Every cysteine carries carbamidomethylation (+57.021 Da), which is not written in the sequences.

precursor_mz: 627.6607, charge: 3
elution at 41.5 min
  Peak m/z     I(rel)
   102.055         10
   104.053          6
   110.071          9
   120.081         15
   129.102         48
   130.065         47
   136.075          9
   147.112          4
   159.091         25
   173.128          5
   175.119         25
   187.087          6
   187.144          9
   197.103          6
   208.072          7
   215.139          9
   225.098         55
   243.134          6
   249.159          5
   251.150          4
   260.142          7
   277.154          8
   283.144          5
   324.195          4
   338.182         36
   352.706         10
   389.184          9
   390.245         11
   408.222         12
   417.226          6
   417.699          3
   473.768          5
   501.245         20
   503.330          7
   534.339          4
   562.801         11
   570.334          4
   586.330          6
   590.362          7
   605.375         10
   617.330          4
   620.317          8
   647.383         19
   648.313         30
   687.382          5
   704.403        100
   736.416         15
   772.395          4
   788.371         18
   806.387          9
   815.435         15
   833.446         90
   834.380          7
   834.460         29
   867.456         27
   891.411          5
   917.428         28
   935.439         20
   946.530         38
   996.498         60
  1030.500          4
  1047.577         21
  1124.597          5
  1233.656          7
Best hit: SHIYFWTLEGGSLSKR - 99%
Modifications: none
Molecular formula: C87H129N23O24
Theoretical neutral mass: 1879.9581 Da
Intensity explained: 66%
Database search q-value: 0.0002
Protein's organism: Homo sapiens
Order not fixed by the main ion series: S1-H2, S14-K15
Explained peaks: E immonium 102.06 | H immonium 110.07 | F immonium 120.08 | Y immonium 136.08 | W immonium 159.09 | y1+ 175.12 | internal TL-CO 187.14 | a2+ 197.10 | internal TL 215.14 | b2+ 225.10 | internal LE 243.13 | internal IY-CO 249.16 | internal HI 251.15 | internal IY 277.15 | y6++ 324.20 | b3+ 338.18 | y7++ 352.71 | y3+ 390.25 | y8-H2O++ 408.22 | y8++ 417.23 | b6++ 417.70 | y9++ 473.77 | b4+ 501.25 | y4+ 503.33 | y5+ 590.36 | y11++ 617.33 | a5+ 620.32 | y6+ 647.38 | b5+ 648.31 | y7-NH3+ 687.38 | y7+ 704.40 | y13++ 772.40 | y8-H2O+ 815.44 | y8+ 833.45 | b7-H2O+ 917.43 | b7+ 935.44 | y9+ 946.53 | y10+ 1047.58 | y11+ 1233.66

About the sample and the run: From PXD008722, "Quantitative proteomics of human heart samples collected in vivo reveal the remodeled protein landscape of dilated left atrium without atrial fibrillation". The sample material stems from Homo sapiens. Sample conditions: material: right atrium biopsy; clinical group: mitral valve regurgitation; fraction: 6. The digesting enzyme was trypsin. MS/MS on Q Exactive, fragmentation by HCD.